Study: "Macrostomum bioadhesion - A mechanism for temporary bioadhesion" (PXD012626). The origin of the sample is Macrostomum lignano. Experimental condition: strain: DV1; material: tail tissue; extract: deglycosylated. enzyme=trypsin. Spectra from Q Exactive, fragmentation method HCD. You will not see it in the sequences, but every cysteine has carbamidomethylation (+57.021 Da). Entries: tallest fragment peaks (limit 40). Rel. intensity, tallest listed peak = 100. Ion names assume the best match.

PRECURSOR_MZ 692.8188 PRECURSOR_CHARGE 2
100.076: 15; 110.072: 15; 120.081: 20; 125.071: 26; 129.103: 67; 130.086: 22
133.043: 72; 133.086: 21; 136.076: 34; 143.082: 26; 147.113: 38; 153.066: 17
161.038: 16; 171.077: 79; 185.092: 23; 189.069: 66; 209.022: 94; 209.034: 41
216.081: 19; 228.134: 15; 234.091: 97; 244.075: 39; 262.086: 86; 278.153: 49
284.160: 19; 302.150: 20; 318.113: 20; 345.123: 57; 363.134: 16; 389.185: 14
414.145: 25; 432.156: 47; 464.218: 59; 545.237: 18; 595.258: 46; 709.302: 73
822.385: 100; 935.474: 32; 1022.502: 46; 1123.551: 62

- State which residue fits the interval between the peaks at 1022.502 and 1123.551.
  The separation is 101.049, consistent with threonine (T) at residue mass 101.048.

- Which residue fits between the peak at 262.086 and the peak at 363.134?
  Here the gap is 101.048, a match for threonine (T) with its residue mass of 101.048.

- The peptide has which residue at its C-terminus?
  K, that is, lysine.

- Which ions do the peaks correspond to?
  147.113: y(1) +K, 278.153: y(2) +M, 464.218: y(4) +GE, 595.258: y(5) +M, 709.302: y(6) +N, 822.385: y(7) +L, 935.474: y(8) +I, 1022.502: y(9) +S, 1123.551: y(10) +T, 262.086: b(2) +CT, 363.134: b(3) +T, 129.103: y(1)-18, 130.086: y(1)-17, 389.185: y(3)-18, 244.075: b(2)-18, 345.123: b(3)-18, 432.156: b(4)-18, 545.237: b(5)-18, 133.043: a(1), 234.091: a(2), 189.069: int MG, 228.134: int LN, 318.113: int MGE

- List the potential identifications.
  {"CTTSILNMGEMK": "99%"}

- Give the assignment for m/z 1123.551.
  The signal at m/z 1123.551 corresponds to y(10), namely the last 10 residues (TSILNMGEMK), charge 1+.

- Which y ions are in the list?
  y1, y2, y4, y5, y6, y7, y8, y9 and y10.

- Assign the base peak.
  m/z 822.385 is assigned as y(7), that is, the last 7 residues (LNMGEMK), charge 1+.

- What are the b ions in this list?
  b2 and b3.